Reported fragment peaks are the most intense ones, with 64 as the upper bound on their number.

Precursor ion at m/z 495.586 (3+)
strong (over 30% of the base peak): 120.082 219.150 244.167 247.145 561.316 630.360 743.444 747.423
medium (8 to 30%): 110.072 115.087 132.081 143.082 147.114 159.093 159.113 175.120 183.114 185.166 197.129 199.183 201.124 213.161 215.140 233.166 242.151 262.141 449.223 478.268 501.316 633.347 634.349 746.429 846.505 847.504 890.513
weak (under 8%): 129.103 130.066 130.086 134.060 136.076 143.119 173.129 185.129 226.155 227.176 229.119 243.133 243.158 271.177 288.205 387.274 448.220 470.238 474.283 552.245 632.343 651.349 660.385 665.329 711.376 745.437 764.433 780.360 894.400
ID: N[+0.9840]GIHELDNISFPK [fairly confident, 90%]
Chemical formula: C66H101N17O22; Bond coverage: 7 of 12; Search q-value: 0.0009; Neutral mass: 1483.736 Da; Residues whose order the peaks leave open: N1-E5, S10-F11
Peak identities: 147.114 (y(1)); 244.167 (y(2)); 478.268 (y(4)); 552.245 (b(5)); 665.329 (b(6)); 780.360 (b(7)); 894.400 (b(8)); 129.103 (y(1)-H2O); 130.086 (y(1)-NH3); 226.155 (y(2)-H2O); 110.072 (immonium H); 120.082 (immonium F)

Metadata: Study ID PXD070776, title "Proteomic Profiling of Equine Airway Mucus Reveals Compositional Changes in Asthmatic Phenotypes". The sample was prepared from Equus caballus. Experimental condition: material: airway mucus from bronchoalveolar lavage fluid; extract: Alcian Blue precipitated mucus pellet, FASP tryptic digest. The enzyme used for digestion was trypsin. Precursors were fragmented using HCD; instrument: Q Exactive HF.